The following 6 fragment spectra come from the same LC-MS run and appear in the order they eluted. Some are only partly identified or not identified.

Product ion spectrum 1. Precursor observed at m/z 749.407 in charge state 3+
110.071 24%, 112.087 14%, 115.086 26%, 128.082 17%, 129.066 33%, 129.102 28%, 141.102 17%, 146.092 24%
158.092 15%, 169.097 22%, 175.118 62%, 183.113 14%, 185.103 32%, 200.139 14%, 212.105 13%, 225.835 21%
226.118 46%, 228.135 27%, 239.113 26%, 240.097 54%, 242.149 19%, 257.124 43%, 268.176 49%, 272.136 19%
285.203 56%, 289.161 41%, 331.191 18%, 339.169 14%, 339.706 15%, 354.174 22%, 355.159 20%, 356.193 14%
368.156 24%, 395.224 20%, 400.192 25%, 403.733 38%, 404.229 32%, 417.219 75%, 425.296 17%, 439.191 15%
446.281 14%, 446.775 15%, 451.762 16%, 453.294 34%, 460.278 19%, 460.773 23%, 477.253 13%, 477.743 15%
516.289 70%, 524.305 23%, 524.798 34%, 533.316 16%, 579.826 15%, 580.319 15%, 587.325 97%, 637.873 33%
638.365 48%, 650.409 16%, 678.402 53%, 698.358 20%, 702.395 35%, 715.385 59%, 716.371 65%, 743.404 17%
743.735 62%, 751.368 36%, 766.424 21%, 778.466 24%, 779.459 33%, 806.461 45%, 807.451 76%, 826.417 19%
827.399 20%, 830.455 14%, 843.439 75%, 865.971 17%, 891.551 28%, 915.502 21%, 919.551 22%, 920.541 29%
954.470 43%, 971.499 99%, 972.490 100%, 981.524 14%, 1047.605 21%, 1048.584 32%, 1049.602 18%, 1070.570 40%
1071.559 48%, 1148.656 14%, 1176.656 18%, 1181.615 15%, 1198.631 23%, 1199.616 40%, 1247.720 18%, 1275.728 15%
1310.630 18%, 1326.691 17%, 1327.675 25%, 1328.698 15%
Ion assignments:
175.118  y1
289.161  y2
417.219  y3
516.289  y4
587.325  y5
715.385  y6
843.439  y7
971.499  y8
1070.570  y9
1199.616  y10
1327.675  y11
981.524  y17^2
285.203  b2
453.294  b4
678.402  b6
339.706  b6^2
806.461  b7
403.733  b7^2
919.551  b8
460.278  b8^2
1047.605  b9
524.305  b9^2
1176.656  b10
1275.728  b11
638.365  b11^2
702.395  b12^2
766.424  b13^2
830.455  b14^2
865.971  b15^2
915.502  b16^2
158.092  y1-NH3
272.136  y2-NH3
400.192  y3-NH3
698.358  y6-NH3
826.417  y7-NH3
954.470  y8-NH3
477.743  y8-NH3^2
1310.630  y11-NH3
268.176  b2-NH3
533.316  b5-NH3
331.191  b6-NH3^2
395.224  b7-NH3^2
451.762  b8-NH3^2
579.826  b10-H2O^2
580.319  b10-NH3^2
425.296  a4
650.409  a6
778.466  a7
891.551  a8
1148.656  a10
1247.720  a11
743.404  p-H2O^3
743.735  p-NH3^3
141.102  PA-CO internal
169.097  PA internal
200.139  VQ-CO internal
226.118  PQ internal
228.135  VQ internal
242.149  QI internal
257.124  QQ internal
354.174  PQQ internal
356.193  VQQ internal
112.087  imm. R-NH3
Plausible peptides:
1) KRPAPQQIQQ[+0.9840]VQQQAVQNR 55%
2) KRPAPQQIQ[+0.9840]QVQQQAVQNR 35%
Organism: Homo sapiens

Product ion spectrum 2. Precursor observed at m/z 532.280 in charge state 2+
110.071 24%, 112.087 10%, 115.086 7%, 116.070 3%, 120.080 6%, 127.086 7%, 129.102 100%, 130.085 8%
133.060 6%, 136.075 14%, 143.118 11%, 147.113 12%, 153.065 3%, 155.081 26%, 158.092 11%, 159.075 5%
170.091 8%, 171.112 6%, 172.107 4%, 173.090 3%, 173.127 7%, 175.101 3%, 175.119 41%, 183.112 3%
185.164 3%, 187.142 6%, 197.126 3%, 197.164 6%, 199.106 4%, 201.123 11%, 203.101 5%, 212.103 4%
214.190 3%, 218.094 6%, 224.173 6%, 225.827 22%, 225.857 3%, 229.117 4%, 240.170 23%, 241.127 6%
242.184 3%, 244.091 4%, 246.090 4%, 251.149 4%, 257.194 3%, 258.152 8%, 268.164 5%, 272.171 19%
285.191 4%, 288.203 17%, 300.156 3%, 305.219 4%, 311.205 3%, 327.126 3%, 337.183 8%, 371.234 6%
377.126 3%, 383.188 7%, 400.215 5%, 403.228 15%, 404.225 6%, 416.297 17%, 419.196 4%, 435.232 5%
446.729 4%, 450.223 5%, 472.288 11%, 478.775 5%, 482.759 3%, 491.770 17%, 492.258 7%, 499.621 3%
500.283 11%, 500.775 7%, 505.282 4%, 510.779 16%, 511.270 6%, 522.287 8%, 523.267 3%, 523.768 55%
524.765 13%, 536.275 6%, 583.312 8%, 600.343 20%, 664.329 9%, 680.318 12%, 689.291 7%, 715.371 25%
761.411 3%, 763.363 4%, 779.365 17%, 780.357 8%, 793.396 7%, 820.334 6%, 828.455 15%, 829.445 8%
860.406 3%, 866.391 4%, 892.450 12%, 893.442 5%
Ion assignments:
175.119  y1
435.232  y3
536.275  y4
664.329  y5
779.365  y6
892.450  y7
446.729  y7^2
172.107  b1
285.191  b2
400.215  b3
158.092  y1-NH3
258.152  y2-CH4SO
472.288  y4-CH4SO
600.343  y5-CH4SO
715.371  y6-CH4SO
828.455  y7-CH4SO
268.164  b2-NH3
383.188  b3-NH3
257.194  a2
500.283  p-CH4SO^2
523.267  p-H2O^2
523.768  p-NH3^2
112.087  imm. R-NH3
Plausible peptides:
1) [+43.0058]-KLDQTIM[+15.9949]R 85%
Formula: C43H78N14O15S | Bonds covered: 6 of 7 | Residues the ladder does not order: I6-M7

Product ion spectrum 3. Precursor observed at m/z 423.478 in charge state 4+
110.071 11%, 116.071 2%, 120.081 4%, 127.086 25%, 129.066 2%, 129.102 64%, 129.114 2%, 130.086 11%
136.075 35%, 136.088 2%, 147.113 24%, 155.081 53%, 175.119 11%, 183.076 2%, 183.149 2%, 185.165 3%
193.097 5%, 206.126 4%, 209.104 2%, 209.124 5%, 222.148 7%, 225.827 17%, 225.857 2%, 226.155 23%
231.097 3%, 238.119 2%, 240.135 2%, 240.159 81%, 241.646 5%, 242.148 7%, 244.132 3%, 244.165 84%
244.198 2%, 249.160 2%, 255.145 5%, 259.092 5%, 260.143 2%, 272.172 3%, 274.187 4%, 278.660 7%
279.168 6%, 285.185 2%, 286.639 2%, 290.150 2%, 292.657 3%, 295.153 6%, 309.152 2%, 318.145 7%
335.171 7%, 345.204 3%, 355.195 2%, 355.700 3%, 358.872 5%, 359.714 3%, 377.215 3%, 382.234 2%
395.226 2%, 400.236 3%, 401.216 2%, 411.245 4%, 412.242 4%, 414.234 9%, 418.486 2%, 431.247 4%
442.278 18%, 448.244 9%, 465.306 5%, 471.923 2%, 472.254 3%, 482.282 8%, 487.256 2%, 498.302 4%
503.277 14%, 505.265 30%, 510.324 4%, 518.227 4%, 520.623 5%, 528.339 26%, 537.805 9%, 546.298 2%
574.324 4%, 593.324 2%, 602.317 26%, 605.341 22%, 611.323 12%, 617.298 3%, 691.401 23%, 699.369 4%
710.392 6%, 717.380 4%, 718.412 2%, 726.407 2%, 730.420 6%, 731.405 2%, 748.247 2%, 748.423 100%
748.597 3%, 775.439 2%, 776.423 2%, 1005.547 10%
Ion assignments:
175.119  y1
274.187  y2
411.245  y3
206.126  y3^2
482.282  y4
241.646  y4^2
611.323  y5
710.392  y6
355.700  y6^2
412.242  y7^2
537.805  y10^2
358.872  y10^3
520.623  y14^3
260.143  b2
518.227  b4
617.298  b5
309.152  b5^2
110.071  imm. H
129.114  imm. R
Plausible peptides:
1) MKEEVPT[-18.0106]ALVEAHVR 40%

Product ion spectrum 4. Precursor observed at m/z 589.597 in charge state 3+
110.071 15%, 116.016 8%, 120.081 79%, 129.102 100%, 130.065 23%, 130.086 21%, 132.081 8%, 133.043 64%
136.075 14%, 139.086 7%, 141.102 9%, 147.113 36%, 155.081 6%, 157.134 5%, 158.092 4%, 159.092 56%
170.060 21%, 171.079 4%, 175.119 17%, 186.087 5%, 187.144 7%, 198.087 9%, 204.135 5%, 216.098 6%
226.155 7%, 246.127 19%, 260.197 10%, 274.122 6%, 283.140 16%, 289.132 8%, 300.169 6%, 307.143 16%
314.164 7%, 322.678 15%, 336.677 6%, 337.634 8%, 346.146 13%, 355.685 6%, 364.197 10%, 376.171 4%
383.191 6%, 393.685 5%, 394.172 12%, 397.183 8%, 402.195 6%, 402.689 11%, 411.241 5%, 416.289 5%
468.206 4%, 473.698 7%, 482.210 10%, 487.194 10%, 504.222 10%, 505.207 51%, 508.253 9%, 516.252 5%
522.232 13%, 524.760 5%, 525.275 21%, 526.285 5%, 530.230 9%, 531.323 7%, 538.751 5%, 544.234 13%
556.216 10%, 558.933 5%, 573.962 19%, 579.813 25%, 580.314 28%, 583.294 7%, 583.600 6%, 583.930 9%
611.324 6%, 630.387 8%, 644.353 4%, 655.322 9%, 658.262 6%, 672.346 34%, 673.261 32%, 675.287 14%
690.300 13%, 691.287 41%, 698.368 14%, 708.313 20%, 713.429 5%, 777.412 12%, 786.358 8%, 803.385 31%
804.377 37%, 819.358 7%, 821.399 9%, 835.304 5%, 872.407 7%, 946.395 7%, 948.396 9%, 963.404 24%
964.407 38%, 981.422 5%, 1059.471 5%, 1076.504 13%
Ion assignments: none
Plausible peptides: unidentified

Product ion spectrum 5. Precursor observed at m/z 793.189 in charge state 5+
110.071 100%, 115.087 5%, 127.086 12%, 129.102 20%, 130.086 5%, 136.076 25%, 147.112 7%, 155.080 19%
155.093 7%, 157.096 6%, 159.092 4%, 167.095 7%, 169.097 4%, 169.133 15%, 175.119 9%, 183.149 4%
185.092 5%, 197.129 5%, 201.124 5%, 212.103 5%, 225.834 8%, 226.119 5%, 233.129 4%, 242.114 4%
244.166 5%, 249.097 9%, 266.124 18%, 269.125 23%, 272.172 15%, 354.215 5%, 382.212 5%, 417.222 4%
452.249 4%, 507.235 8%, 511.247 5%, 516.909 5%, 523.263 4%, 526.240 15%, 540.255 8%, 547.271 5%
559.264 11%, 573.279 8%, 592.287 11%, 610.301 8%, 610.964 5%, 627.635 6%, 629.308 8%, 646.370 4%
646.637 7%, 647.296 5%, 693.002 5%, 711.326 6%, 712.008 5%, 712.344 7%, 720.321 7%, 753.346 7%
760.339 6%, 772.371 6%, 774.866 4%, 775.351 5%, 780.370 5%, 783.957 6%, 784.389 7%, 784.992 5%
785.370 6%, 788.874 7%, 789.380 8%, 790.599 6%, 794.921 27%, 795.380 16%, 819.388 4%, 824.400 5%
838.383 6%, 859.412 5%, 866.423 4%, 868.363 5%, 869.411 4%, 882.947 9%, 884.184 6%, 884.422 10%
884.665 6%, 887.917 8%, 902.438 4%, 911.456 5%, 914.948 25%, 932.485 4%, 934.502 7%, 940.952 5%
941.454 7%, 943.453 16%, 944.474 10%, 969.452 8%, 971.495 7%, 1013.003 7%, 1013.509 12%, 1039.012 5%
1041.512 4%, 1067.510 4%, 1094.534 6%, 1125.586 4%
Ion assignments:
147.112  y1
646.370  y5
866.423  y14^2
914.948  y15^2
610.301  y15^3
1013.003  y17^2
1094.534  y18^2
266.124  b2
523.263  b5
753.346  b7
868.363  b8
720.321  b13^2
788.874  b14^2
526.240  b14^3
838.383  b15^2
559.264  b15^3
887.917  b16^2
592.287  b16^3
969.452  b17^2
646.637  b17^3
1067.510  b19^2
712.008  b19^3
129.102  y1-H2O
130.086  y1-NH3
772.371  y12-NH3^2
882.947  y15-CH4SO^2
249.097  b2-NH3
711.326  b13-H2O^2
269.125  PGN internal
511.247  PGNLE internal
110.071  imm. H
136.076  imm. Y
159.092  imm. W
712.344  b19^3 isotope
789.380  b14^2 isotope
1013.509  y17^2 isotope
Plausible peptides:
1) HQGTVTEDK[+57.0215]NNASHVVYPVPGNLEEEEWVRPVM[+15.9949]K 25%
2) HQGTVTEDKNNASH[+57.0215]VVYPVPGNLEEEEWVRPVM[+15.9949]K 5%

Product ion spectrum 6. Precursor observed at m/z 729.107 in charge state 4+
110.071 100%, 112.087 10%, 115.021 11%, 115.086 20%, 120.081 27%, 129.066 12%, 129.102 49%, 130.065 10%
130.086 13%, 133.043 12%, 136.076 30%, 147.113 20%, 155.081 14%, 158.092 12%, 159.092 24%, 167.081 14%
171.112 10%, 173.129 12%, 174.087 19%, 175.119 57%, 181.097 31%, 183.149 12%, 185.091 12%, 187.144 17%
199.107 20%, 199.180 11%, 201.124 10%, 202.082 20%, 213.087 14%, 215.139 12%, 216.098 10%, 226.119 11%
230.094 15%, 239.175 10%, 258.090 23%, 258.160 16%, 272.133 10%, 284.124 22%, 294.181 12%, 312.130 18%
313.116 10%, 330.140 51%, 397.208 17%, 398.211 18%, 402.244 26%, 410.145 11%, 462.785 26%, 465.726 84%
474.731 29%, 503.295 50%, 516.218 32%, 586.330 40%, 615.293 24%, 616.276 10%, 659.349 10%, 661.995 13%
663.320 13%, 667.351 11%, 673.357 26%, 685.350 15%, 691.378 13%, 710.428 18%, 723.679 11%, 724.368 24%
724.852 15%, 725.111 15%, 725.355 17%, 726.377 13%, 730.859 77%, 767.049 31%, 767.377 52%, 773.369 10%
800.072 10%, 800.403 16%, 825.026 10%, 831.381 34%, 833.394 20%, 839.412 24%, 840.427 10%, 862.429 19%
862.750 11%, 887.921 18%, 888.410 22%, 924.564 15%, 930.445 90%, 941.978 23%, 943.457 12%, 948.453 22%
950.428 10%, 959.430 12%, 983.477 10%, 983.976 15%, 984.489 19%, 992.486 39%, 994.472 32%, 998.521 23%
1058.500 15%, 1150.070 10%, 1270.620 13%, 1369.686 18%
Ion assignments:
175.119  y1
402.244  y3
503.295  y4
586.330  y5
673.357  y6
833.394  y7
930.445  y8
465.726  y8^2
994.472  y18^2
663.320  y18^3
1150.070  y21^2
767.049  y21^3
800.072  y22^3
202.082  b2
330.140  b3
516.218  b4
615.293  b5
724.852  b13^2
992.486  b18^2
661.995  b18^3
158.092  y1-NH3
272.133  y2-NH3
724.368  y13-H2O^2
312.130  b3-H2O
313.116  b3-NH3
983.477  b18-H2O^2
983.976  b18-NH3^2
174.087  a2
167.081  T[-18.0106]T-H2O internal
171.112  AV internal
181.097  PT-H2O internal
185.091  T[-18.0106]T internal
187.144  TL-CO internal
199.107  PT internal
215.139  TL internal
216.098  SQ internal
230.094  PC[+57.0215]-CO internal
258.090  PC[+57.0215] internal
110.071  imm. H
112.087  imm. R-NH3
133.043  imm. C(cam)
159.092  imm. W
725.355  b13^2 isotope
767.377  y21^3 isotope
800.403  y22^3 isotope
Plausible peptides:
1) NSQWVPTLPNSSHHLDAVPC[+57.0215]ST[-18.0106]TINR 80%
2) NSQWVPTLPNSSHHLDAVPC[+57.0215]STT[-18.0106]INR 5%
3) NSQWVPTLPNSSHHLDAVPC[+57.0215]S[-18.0106]TTINR 5%
Organism: Homo sapiens

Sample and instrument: Organism of origin: Homo sapiens. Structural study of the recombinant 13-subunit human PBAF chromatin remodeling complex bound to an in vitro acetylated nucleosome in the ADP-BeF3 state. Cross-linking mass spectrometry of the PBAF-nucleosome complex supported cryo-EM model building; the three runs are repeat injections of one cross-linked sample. PBAF (expressed in Expi293F cells) mixed 1:1 with acetylated nucleosome plus ADP-BeF3, cross-linked with DSS, acetone precipitated, reduced, alkylated, trypsin digested, C18 desalted; EASY-nLC, Q Exactive DDA, pLink2 analysis. Proteins were cut into peptides with trypsin. Fragmentation was carried out by HCD, with Q Exactive as the instrument.